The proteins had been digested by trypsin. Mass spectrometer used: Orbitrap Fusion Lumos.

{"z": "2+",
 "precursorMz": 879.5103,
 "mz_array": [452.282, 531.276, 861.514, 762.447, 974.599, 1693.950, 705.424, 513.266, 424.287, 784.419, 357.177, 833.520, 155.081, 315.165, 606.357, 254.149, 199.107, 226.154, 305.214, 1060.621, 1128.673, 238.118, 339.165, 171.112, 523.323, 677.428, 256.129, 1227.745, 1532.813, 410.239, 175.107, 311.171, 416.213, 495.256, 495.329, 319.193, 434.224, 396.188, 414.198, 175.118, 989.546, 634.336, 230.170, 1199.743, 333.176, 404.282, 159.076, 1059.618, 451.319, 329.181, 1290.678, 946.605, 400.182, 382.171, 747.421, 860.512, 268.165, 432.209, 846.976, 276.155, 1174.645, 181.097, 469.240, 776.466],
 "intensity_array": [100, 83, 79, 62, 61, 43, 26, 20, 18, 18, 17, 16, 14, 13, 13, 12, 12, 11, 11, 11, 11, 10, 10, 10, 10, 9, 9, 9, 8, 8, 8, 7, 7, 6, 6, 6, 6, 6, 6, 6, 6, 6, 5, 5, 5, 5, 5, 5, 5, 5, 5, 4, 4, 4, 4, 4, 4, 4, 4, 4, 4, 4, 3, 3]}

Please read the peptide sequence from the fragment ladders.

The precursor m/z of 879.5103 at charge 2+ translates to a neutral mass of 1757.006 Da.

Reading the y ions from the C-terminus, with water plus a proton (19.018) as the start:
y? 175.107: +156.089 = maybe R, or G + V; order not shown
y? 276.155: +101.048 = T
y? 333.176: +57.021 = G
y? 434.224: +101.048 = T
y? 531.276: +97.052 = P
y? 784.419: +253.143 = maybe P + R; order not shown
From the last y ion up to MH+: 973.59 = residues not identified by this step

Reading the b ions from the N-terminus, with a proton (1.007) as the start:
b1 452.282: +451.275 = F with the terminal +304.21
b3 606.357: +154.075 = maybe G + P; order not shown
b4 705.424: +99.067 = V
b5 762.447: +57.023 = G
b6 861.514: +99.067 = V
b7 974.599: +113.085 = L/I
b9 1128.673: +154.074 = maybe G + P; order not shown
b10 1227.745: +99.072 = V

From these steps alone: [TMTpro]-F{154.075}VGVL{154.074}VPTGT{156.089}. I and L are not distinguished.

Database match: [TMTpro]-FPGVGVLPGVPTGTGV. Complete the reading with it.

- PG: calculated 154.074, observed 154.075
- PG: calculated 154.074, observed 154.074
- GV: calculated 156.090, observed 156.089
Calculated mass 1757.005 Da; observed 1757.006 Da.

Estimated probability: 99%
Peaks accounted for: PG internal = 155.081, TG internal = 159.076, PT-CO internal = 171.112, y2 = 175.107, PT-H2O internal = 181.097, PT internal = 199.107, PTG-H2O internal = 238.118, PGV internal = 254.149, PTG internal = 256.129, LPG internal = 268.165, y3 = 276.155, tag ion = 305.214, PGVG internal = 311.171, y4-H2O = 315.165, y4 = 333.176, PTGT internal = 357.177, PGVGV internal = 410.239, PTGTG internal = 414.198, y5-H2O = 416.213, a1 = 424.287, y5 = 434.224, b1 = 452.282, y6-H2O = 513.266, PGVGVL internal = 523.323, y6 = 531.276, b3 = 606.357, a4 = 677.428, b4 = 705.424, b5 = 762.447, y9 = 784.419, a6 = 833.520, b6 = 861.514, a7 = 946.605, b7 = 974.599, b9 = 1128.673, a10 = 1199.743, b10 = 1227.745